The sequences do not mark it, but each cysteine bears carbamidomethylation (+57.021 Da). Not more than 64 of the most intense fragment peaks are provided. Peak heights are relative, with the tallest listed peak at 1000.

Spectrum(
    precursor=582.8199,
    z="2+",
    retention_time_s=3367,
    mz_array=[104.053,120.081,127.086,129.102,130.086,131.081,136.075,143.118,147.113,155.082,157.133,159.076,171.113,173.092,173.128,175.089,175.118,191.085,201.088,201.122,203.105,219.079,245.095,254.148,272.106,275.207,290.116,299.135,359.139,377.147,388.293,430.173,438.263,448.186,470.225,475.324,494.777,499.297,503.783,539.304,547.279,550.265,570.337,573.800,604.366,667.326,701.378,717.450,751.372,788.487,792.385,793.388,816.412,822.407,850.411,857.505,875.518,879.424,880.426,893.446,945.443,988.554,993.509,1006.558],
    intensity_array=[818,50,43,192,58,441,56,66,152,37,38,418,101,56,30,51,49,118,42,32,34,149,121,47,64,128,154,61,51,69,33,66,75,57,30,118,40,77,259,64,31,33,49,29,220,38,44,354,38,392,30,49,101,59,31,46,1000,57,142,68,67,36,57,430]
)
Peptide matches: {"SAMSAIESIKK": "99%"}
Modifications: none
Monoisotopic mass: 1163.6220 Da
Error: +2.8 ppm
Observed mass: 1163.625 Da
Specificity: one end was not made by the enzyme
Identified fragments: 147.113 [y1]; 275.207 [y2]; 388.293 [y3]; 475.324 [y4]; 604.366 [y5]; 717.450 [y6]; 788.487 [y7]; 875.518 [y8]; 438.263 [y8(2+)]; 1006.558 [y9]; 503.783 [y9(2+)]; 539.304 [y10(2+)]; 159.076 [b2]; 290.116 [b3]; 377.147 [b4]; 448.186 [b5]; 129.102 [y1-18]; 130.086 [y1-17]; 857.505 [y8-18]; 988.554 [y9-18]; 494.777 [y9-18(2+)]; 272.106 [b3-18]; 359.139 [b4-18]; 430.173 [b5-18]; 131.081 [a2]; 173.128 [SI-28 internal]; 191.085 [MS-28 internal]; 201.122 [SI internal]; 219.079 [MS internal]; 104.053 [immonium M]

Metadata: The protein sample was treated with trypsin for digestion. The mass spectrometer used was Orbitrap Exploris 480, with HCD as the fragmentation method.